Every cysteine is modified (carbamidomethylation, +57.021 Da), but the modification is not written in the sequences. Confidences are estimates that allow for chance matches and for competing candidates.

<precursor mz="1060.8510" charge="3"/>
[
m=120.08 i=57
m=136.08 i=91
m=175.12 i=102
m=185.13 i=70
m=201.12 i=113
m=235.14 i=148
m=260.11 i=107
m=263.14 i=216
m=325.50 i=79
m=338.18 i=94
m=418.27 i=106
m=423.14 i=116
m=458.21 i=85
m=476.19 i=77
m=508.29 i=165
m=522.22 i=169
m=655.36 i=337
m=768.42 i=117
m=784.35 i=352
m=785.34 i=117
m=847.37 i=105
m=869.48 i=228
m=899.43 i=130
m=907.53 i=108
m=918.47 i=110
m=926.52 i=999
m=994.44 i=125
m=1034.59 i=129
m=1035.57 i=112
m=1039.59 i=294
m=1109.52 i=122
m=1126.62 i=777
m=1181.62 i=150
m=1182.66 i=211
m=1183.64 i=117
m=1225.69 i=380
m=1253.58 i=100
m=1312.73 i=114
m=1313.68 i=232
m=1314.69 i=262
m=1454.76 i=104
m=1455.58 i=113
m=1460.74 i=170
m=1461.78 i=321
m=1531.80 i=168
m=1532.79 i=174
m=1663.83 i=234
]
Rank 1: YVVCFDPLDGSSNIDCLVSIGTIFGIYR
How sure: 0.90
Elemental formula: C143H218N34O44S2 | Calculated mass: 3179.5308 Da | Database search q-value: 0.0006 | Observed mass: 3179.531 Da
Ion assignments:
  120.08 imm. F
  136.08 imm. Y
  175.12 y1
  201.12 internal-SI
  235.14 a2
  260.11 internal-VC
  263.14 b2
  338.18 y2
  423.14 internal-CFD
  508.29 y4
  655.36 y5
  784.35 b6
  869.48 y7
  926.52 y8
  1039.59 y9
  1109.52 b9
  1126.62 y10
  1225.69 y11
  1253.58 b11

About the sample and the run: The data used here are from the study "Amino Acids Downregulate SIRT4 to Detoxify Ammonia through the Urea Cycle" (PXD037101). The sample originates from Mus musculus. Protein cleavage by trypsin. Recorded with HCD fragmentation (instrument: Orbitrap Fusion Lumos).